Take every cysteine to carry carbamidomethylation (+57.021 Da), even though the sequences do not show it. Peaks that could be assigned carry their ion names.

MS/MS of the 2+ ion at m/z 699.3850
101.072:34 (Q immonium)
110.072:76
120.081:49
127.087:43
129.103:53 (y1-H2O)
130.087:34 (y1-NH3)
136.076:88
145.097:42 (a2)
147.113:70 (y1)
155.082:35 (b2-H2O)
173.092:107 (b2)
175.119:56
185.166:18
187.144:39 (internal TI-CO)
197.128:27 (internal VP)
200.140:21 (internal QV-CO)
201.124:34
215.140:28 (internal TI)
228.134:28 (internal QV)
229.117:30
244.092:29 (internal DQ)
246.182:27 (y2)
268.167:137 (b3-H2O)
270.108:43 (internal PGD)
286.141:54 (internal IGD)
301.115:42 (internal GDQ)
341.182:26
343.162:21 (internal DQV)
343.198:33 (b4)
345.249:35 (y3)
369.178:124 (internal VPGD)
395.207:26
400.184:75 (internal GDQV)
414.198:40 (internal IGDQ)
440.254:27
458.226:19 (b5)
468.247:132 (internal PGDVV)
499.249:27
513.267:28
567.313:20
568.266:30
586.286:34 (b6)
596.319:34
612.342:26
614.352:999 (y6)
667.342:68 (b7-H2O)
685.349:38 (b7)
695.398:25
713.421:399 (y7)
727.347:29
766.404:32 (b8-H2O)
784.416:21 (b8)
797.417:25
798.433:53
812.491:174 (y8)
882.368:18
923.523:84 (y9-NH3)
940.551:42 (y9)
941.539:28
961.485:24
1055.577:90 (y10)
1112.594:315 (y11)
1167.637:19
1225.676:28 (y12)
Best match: ATIGDQVVPGDVVK
How sure: 0.99
Mods: none | Calculated mass: 1396.7562 Da | Share of listed intensity explained: 81% | Neutral mass: 1396.755 Da | Residues the ladder does not order: A1-T2, P9-D11

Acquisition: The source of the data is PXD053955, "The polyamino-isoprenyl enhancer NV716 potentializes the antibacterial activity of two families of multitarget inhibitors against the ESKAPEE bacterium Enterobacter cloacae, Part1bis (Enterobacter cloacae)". The sample comes from Enterobacter cloacae. Sample details: strain: ATCC 23355; material: cell lysate; extract: streptavidin enrichment of click-labelled proteins. Protein cleavage by trypsin. The data come from Q Exactive Plus. Fragments with a clear isotope pattern were recalculated as singly charged ions.